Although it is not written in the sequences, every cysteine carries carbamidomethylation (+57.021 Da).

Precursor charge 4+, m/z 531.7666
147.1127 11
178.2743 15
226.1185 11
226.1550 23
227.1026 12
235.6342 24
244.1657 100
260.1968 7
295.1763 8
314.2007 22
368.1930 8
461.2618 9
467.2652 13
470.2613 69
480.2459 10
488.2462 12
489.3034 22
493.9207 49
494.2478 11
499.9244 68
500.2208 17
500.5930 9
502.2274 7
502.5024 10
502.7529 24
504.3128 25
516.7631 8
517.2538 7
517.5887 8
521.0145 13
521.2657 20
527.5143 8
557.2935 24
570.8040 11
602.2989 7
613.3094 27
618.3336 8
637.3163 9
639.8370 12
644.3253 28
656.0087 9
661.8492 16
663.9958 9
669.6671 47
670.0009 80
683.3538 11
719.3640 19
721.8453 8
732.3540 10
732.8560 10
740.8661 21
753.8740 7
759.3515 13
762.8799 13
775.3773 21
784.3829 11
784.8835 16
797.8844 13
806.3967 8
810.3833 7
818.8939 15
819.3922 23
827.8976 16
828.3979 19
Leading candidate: [+43.0058]-DKPRAAPRAQSGSDSSPEPK
Confidence: less likely
Peak labels:
- 147.1127: y1 +K
- 244.1657: y2 +P
- 470.2613: y4 +PE
- 235.6342: y4++
- 557.2935: y5 +S
- 644.3253: y6 +S
- 759.3515: y7 +D
- 721.8453: y14++
- 613.3094: y18+++
- 656.0087: y19+++ +K
- 639.8370: b12++
- 683.3538: b13++ +S
- 740.8661: b14++ +D
- 494.2478: b14+++
- 784.3829: b15++ +S
- 827.8976: b16++ +S
- 226.1550: y2-H2O
- 732.3540: b14-NH3++
- 775.3773: b15-H2O++
- 818.8939: b16-H2O++
- 819.3922: b16-NH3++
- 527.5143: precursor-NH3++++
- 732.8560: b14-NH3++ isotope
- 784.8835: b15++ isotope
- 828.3979: b16++ isotope

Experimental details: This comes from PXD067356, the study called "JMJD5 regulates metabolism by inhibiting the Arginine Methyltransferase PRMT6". The study covers Homo sapiens and Mus musculus. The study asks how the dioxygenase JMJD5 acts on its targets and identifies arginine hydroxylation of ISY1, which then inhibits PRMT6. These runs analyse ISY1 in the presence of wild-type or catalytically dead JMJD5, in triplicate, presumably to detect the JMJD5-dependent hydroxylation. Experimental condition: genotype: JMJD5 wild type. The protease used was trypsin. Fragmentation by HCD; spectra measured on Orbitrap Fusion Lumos.